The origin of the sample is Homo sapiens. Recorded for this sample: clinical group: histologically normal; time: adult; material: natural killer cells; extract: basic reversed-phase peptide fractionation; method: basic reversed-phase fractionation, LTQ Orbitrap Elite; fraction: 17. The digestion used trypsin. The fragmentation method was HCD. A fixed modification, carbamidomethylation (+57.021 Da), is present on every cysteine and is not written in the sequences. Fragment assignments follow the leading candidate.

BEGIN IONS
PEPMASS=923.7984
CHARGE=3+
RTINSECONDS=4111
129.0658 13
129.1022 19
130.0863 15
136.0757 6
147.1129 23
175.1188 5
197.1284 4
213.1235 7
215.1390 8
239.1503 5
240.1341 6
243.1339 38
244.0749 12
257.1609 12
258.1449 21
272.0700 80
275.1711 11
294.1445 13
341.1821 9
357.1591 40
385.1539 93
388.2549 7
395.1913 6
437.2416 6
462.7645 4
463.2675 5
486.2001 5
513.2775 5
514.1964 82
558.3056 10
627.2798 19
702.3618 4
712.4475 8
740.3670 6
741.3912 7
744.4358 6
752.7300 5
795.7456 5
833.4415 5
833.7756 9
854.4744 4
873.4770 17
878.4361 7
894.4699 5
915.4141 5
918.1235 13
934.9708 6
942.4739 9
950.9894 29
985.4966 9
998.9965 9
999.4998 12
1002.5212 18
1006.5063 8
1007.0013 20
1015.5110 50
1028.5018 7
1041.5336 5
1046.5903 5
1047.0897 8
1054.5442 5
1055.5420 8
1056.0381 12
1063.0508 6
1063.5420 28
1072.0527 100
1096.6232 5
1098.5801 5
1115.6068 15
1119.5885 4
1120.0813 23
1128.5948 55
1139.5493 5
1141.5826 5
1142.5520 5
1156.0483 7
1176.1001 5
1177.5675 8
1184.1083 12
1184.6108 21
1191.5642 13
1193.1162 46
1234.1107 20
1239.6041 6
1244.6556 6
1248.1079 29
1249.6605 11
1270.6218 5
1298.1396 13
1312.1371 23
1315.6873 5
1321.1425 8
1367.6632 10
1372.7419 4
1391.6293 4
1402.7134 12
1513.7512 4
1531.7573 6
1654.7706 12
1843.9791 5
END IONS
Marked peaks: 147.1129 (y1), 275.1711 (y2), 388.2549 (y3), 744.4358 (y6), 873.4770 (y7), 437.2416 (y7(2+)), 1002.5212 (y8), 1115.6068 (y9), 558.3056 (y9(2+)), 1244.6556 (y10), 1315.6873 (y11), 1402.7134 (y12), 1531.7573 (y13), 950.9894 (y16(2+)), 1015.5110 (y17(2+)), 1072.0527 (y18(2+)), 1128.5948 (y19(2+)), 1193.1162 (y20(2+)), 795.7456 (y20(3+)), 1249.6605 (y21(2+)), 833.4415 (y21(3+)), 272.0700 (b2), 385.1539 (b3), 514.1964 (b4), 627.2798 (b5), 740.3670 (b6), 1139.5493 (b9), 1367.6632 (b11), 1654.7706 (b14), 1156.0483 (b19(2+)), 1191.5642 (b20(2+)), 1248.1079 (b21(2+)), 1312.1371 (b22(2+)), 129.1022 (y1-18), 130.0863 (y1-17), 257.1609 (y2-18), 258.1449 (y2-17), 985.4966 (y8-17), 1098.5801 (y9-17), 1513.7512 (y13-18), 942.4739 (y16-17(2+)), 1006.5063 (y17-18(2+)), 1007.0013 (y17-17(2+)), 1063.0508 (y18-18(2+)), 1063.5420 (y18-17(2+)), 1119.5885 (y19-18(2+)), 1120.0813 (y19-17(2+)), 1184.1083 (y20-18(2+)), 1184.6108 (y20-17(2+)), 1239.6041 (b21-17(2+)), 244.0749 (a2), 357.1591 (a3), 486.2001 (a4), 918.1235 (prec-17(3+)), 215.1390 (IE-28 internal), 243.1339 (IE internal), 513.2775 (IENR internal), 833.7756 (y21(3+) M+1)
Peptide call: (pyro)-QCIEIIENRVESAEIEEREALQK (very strong, 99%)
Mods: cyclisation to pyroglutamate on the N-terminus | Formula: C116H193N33O43S | Matched intensity: 80% | Backbone bonds with an ion: 19 of 22 | Protein's organism: Homo sapiens